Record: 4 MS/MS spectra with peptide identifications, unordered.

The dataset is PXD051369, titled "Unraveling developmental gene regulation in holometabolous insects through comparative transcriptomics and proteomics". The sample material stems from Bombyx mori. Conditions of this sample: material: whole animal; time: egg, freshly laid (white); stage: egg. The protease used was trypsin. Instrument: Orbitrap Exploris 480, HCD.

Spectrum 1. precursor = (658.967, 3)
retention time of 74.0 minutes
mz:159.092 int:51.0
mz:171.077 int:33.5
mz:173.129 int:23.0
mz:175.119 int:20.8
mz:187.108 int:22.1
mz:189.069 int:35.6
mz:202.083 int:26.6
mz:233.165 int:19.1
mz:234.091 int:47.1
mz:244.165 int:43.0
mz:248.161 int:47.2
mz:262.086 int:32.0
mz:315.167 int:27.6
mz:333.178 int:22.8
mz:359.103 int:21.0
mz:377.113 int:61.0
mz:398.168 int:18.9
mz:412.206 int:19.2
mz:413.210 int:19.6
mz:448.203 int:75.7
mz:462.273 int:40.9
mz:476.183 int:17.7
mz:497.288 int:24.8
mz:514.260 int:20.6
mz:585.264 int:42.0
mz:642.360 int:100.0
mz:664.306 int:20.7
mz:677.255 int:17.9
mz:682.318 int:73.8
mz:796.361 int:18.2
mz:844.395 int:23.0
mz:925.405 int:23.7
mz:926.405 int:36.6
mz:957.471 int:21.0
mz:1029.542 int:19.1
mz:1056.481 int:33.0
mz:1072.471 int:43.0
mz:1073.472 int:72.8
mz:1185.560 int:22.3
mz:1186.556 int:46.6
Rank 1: C[Carbamidomethyl]TDVNSIIFENPHN[Deamidated]GEK
Confidence: 0.98
Other possibilities: n/a
Formula: C83H127N23O31S
Intensity explained: 43%
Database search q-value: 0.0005
Protein match: Apolipophorin protein (I, G1UIS8)
Residues the ladder does not order: C1-T2, N5-S6, G15-K17
Marked peaks: 202.08: int NS; 234.09: a2; 262.09: b2; 315.17: y3-H2O; 333.18: y3; 359.10: b3-H2O; 377.11: b3; 448.20: y4; 476.18: b4; 585.26: y5; 664.31: y6-H2O; 677.26: b6; 682.32: y6; 796.36: y7; 925.41: y8; 1072.47: y9; 1185.56: y10

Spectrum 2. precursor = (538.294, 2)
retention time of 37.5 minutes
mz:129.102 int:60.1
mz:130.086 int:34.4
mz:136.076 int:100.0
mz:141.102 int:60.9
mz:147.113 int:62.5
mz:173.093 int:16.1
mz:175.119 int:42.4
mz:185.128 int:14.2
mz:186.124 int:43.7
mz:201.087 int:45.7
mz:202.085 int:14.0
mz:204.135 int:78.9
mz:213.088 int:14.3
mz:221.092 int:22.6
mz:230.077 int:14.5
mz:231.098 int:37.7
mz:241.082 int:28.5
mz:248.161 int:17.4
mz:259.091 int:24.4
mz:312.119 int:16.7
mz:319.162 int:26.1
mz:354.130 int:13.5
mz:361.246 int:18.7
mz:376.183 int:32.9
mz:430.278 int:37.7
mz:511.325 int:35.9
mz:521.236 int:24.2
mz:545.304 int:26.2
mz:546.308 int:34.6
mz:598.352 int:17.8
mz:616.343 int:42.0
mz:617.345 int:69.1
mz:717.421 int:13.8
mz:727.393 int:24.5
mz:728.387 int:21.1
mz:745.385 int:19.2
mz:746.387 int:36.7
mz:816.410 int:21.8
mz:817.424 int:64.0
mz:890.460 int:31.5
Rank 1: K[Carbamidomethyl]YESPPGIK
Confidence: 0.85
Other possibilities: [Carbamidomethyl]-KYESPPGIK, probability 0.05
Too few site-determining ions to place the modification firmly.
Formula: C49H78N12O15
Intensity explained: 27%
Protein match: Apolipophorin protein (I, G1UIS8)
Residues the ladder does not order: P5-I8
Marked peaks under the best match: 129.10: y1-H2O; 130.09: y1-NH3; 136.08: Imm-Y; 147.11: y1; 511.33: y5; 598.35: y6; 727.39: y7; 890.46: y8

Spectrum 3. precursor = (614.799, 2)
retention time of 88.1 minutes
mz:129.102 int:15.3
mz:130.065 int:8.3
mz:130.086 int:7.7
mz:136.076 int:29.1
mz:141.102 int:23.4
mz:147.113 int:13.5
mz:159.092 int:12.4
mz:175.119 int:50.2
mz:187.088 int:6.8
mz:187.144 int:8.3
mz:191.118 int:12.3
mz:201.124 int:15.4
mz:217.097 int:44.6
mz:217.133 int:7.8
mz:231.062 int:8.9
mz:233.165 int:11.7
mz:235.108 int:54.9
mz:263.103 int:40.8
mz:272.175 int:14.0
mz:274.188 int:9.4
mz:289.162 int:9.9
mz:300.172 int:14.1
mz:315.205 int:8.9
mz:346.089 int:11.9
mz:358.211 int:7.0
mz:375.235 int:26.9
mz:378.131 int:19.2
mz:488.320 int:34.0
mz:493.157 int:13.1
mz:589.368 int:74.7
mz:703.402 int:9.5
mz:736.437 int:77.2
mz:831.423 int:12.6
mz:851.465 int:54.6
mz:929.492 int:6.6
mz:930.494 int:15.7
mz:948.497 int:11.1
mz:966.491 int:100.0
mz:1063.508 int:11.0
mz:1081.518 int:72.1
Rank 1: FN[Deamidated]DDFTLTVR
Confidence: 0.99
Other possibilities: n/a
Formula: C55H81N13O19
Intensity explained: 69%
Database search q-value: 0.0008
Protein match: Apolipophorin protein (I, G1UIS8)
Residues the ladder does not order: none
Marked peaks: 175.12: y1; 201.12: int TV; 231.06: int N[Deamidated]D; 235.11: a2; 263.10: b2; 274.19: y2; 346.09: int N[Deamidated]DD; 358.21: y3-NH3; 375.24: y3; 378.13: b3; 488.32: y4; 493.16: b4; 589.37: y5; 736.44: y6; 851.47: y7; 966.49: y8; 1063.51: y9-H2O; 1081.52: y9

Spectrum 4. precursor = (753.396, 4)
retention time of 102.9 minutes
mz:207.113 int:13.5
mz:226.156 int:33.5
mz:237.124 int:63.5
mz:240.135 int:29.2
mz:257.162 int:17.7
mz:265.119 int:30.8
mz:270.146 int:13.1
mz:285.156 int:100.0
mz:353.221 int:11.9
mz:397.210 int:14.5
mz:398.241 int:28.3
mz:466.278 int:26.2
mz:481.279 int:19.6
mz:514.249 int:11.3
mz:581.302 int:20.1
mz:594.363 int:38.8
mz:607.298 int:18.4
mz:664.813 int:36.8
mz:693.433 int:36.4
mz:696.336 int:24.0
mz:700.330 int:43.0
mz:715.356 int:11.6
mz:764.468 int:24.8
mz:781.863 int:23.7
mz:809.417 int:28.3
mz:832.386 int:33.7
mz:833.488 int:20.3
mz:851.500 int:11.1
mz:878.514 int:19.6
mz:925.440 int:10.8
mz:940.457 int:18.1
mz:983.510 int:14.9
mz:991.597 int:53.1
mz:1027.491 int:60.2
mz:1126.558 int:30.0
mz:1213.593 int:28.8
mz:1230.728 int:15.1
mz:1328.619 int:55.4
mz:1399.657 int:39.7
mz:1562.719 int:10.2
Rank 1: GNLIPKPASLVASVTYAN[Deamidated]SVSMLDDKYR
Confidence: 0.99
Other possibilities: n/a
Formula: C133H216N34O43S
Intensity explained: 82%
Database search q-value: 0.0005
Protein match: Apolipophorin protein (I, G1UIS8)
Residues the ladder does not order: G1-L3, P5-S9, V11-A12, S13-V14, K26-R28
Marked peaks: 226.16: int PK; 237.12: int TY-CO; 257.16: a3; 265.12: int TY; 285.16: b3; 398.24: b4; 466.28: y3; 481.28: int PKPAS; 514.25: y8^2; 581.30: y4; 594.36: int PKPASL; 607.30: y10^2; 664.81: y11^2; 696.34: y5; 700.33: y12^2; 781.86: y13^2; 809.42: y6; 832.39: y14^2; 878.51: b9; 925.44: y16^2; 940.46: y7; 991.60: b10; 1027.49: y8; 1126.56: y9; 1213.59: y10; 1230.73: b13-H2O; 1328.62: y11; 1399.66: y12; 1562.72: y13